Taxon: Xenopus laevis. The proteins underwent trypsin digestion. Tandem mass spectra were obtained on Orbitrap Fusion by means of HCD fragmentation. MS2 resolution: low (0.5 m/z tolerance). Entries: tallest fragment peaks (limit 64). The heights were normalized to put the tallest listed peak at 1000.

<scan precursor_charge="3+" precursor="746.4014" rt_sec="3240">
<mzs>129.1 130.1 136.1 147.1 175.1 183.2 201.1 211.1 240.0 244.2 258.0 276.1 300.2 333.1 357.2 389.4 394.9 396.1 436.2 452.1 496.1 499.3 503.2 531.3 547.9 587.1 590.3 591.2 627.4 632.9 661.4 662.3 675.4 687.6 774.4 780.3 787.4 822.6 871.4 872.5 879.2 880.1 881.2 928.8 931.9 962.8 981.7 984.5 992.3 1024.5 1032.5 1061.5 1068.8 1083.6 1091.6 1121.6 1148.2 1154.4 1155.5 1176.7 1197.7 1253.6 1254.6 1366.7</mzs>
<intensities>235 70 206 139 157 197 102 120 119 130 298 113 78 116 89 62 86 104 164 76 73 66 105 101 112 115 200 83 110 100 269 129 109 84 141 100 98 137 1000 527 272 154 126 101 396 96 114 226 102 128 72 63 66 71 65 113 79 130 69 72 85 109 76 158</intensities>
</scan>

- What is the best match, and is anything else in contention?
  SSTVGLQETHNVLPLASSQIR
Assignment confidence: confident

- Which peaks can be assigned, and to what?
  y4+	503.2
y5+	590.3
y6+	661.4
y7+	774.4
y8+	871.4
y8++	436.2
y9+	984.5
y10+	1083.6
y11+	1197.7
y17++	931.9
y18++	981.7
b3+	276.1
b9++	452.1
b11+	1154.4
b12+	1253.6
b12++	627.4
b13+	1366.7
b3-H2O+	258.0
b4-H2O+	357.2
a2+	147.1
y1+ or b2+	175.1
y5+ M+1	591.2
y6+ M+1	662.3
y8+ M+1	872.5
b11+ M+1	1155.5
b12+ M+1	1254.6

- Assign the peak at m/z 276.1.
  m/z: 276.1 | Ion: b3+ | Description: the first 3 residues (SST), charge 1+

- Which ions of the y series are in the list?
  y4, y5, y6, y7, y8, y9, y10, y11, y17 and y18.